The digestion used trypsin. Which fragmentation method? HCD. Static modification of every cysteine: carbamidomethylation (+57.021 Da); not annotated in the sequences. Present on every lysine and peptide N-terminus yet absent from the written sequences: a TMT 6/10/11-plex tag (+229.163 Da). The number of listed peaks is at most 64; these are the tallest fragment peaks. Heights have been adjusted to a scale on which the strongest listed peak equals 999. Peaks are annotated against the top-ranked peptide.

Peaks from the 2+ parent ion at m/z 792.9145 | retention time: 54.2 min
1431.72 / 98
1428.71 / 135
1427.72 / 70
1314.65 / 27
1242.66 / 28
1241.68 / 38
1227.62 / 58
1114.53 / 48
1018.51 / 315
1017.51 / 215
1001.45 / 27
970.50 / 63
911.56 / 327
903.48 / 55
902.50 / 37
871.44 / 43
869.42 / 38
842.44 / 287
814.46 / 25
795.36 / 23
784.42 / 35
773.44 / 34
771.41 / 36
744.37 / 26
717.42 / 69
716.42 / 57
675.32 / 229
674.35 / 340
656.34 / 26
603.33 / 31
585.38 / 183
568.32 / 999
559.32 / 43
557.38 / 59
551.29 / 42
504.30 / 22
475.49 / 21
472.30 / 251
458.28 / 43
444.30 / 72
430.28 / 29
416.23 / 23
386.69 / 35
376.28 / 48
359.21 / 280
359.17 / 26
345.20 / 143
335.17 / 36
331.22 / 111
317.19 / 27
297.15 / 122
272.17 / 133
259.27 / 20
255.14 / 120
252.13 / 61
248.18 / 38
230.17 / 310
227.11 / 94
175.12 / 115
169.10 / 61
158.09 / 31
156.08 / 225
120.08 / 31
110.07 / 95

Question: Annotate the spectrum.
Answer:
y1 +R: 175.12
y2 +P: 272.17
y5 +PAQ: 568.32
b1 +E: 359.21
b2 +L: 472.30
b3 +I: 585.38
b4 +M: 716.42
b5 +G: 773.44
b7 +ED: 1017.51
y1-NH3: 158.09
y2-NH3: 255.14
y5-NH3: 551.29
y7-NH3: 795.36
a1: 331.22
a2: 444.30
a3: 557.38
PA internal: 169.10
PAQ internal: 297.15
intact tag: 230.17

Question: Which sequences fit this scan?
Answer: ELIMGEDPAQPR (99%)

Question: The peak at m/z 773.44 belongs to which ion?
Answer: The m/z 773.44 peak is b5, meaning the first 5 residues (ELIMG), charge 1+.

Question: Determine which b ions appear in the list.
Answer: b1, b2, b3, b4, b5 and b7.